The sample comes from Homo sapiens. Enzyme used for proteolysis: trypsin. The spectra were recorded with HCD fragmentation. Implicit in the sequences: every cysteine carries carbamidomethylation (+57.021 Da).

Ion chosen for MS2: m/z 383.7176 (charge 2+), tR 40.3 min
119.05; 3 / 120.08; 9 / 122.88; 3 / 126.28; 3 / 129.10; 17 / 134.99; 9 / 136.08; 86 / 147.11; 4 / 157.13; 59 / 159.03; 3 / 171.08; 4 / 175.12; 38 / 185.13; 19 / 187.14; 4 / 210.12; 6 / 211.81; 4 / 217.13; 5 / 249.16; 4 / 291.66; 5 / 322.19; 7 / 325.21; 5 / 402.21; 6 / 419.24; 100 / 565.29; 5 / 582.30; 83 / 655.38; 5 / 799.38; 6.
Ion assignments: 175.12 (y1 +R), 322.19 (y2 +F), 419.24 (y3 +P), 582.30 (y4 +Y), 291.66 (y4^2), 185.13 (b2 +AL), 402.21 (y3-NH3), 157.13 (a2), 120.08 (imm(F)), 136.08 (imm(Y))
Putative IDs:
  ALYPFR (95%)
Modifications: none | Formula: C38H55N9O8 | Precursor mass error: +4.3 ppm | Bonds covered: 4 of 5 | Precursor neutral mass: 765.421 Da | Residues the ladder does not order: A1-L2